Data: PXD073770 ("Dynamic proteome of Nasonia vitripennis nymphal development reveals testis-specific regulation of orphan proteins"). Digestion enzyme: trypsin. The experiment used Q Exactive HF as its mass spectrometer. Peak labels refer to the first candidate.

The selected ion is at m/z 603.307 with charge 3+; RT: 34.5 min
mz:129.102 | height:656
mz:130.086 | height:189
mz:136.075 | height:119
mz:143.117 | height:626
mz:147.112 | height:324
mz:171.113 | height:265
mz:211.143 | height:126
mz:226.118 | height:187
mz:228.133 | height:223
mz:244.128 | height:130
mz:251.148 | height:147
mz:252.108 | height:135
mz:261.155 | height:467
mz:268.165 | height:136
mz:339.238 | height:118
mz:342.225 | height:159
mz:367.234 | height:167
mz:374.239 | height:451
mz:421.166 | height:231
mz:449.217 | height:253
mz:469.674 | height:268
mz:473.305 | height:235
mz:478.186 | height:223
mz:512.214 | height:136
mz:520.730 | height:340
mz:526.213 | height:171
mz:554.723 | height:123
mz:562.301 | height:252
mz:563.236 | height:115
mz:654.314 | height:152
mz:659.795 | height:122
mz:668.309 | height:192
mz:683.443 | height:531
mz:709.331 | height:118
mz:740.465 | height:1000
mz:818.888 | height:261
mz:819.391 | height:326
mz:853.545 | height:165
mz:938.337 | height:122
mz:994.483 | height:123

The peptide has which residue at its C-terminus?
Lysine, K.

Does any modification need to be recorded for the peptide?
Yes: carbamidomethylation on C5.

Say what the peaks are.
129.102 is y1-H2O+ | 130.086 is y1-NH3+ | 143.117 is internal LG-CO | 147.112 is y1+ | 171.113 is internal LG | 211.143 is internal PL | 228.133 is internal NL | 244.128 is y2-NH3+ | 252.108 is b2+ | 261.155 is y2+ | 268.165 is internal LGP | 342.225 is y6++ | 367.234 is internal GPLV | 374.239 is y3+ | 421.166 is b7++ | 469.674 is b8-NH3++ | 473.305 is y4+ | 478.186 is b8++ | 526.213 is b9-NH3++ | 554.723 is b10-NH3++ | 563.236 is b10++ | 659.795 is b12-NH3++ | 668.309 is b12++ | 683.443 is y6+ | 709.331 is b13-NH3++ | 740.465 is y7+ | 853.545 is y8+ | 938.337 is b8-NH3+

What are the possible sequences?
HNKEC[Carbamidomethyl]GDNLGPLVINK
P(correct): 0.99
Competing matches: none

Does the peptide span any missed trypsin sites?
1, C-terminal to K3.

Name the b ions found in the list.
b2, b7, b8, b10 and b12.